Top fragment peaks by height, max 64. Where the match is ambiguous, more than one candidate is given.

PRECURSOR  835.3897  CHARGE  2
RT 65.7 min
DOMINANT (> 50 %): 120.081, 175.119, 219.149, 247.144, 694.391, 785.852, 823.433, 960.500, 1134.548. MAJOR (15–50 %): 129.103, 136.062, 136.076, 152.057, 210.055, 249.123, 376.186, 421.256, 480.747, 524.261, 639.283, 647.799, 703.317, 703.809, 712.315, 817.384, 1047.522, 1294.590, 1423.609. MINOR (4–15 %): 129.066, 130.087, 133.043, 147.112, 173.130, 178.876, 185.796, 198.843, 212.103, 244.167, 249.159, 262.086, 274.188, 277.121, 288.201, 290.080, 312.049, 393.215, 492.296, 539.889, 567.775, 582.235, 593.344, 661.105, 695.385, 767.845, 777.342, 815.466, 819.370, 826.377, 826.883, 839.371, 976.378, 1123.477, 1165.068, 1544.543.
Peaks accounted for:
| m/z | ion |
|---|---|
| 219.149 | a2 |
| 120.081 | F immonium |
| 247.144 | b2 |
| 175.119 | y1 |
| 1134.548 | y10 |
| 785.852 | y13 2+ |
| 823.433 | y7 |
| 960.500 | y8 |
| 694.391 | y6 |
| 1047.522 | y9 |
| 1294.590 | y11 |
| 647.799 | y11 2+ |
| 703.317 | y12-H2O 2+ |
| 712.315 | y12 2+ |
| 1423.609 | y12 |
| 480.747 | y8 2+ |
| 376.186 | b3 |
| 703.809 | y12-NH3 2+ |
| 421.256 | y3 |
| 524.261 | y9 2+ |
| 639.283 | y11-NH3 2+ |
| 249.123 | internal FE-CO |
| 277.121 | internal FE |
| 274.188 | y2 |
| 826.883 | precursor-NH3 2+ |
| 133.043 | C(cam) immonium |
| 593.344 | y5 |
| 976.378 | b8 |
| 777.342 | y13-NH3 2+ |
| 492.296 | y4 |
| 290.080 | internal EC(+57.02) |
| 826.377 | precursor-H2O 2+ |
| 262.086 | internal EC(+57.02)-CO |
| 567.775 | y10 2+ |
Candidates:
  VFEC(+57.02)SSHETTAFVR (99%)
Modified residues: carbamidomethylation on C4
Molecular formula: C72H108N20O24S
Theoretical neutral mass: 1668.7566 Da
Intensity explained: 75%
Bond coverage: 13 of 13
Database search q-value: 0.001
Protein's organism: Caenorhabditis elegans
Specificity: one end was not made by the enzyme

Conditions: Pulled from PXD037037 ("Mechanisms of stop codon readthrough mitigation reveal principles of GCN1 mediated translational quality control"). Species listed for the study: Caenorhabditis elegans and Homo sapiens. Proteolysis was carried out with trypsin. Data were collected with HCD fragmentation on Q Exactive HF.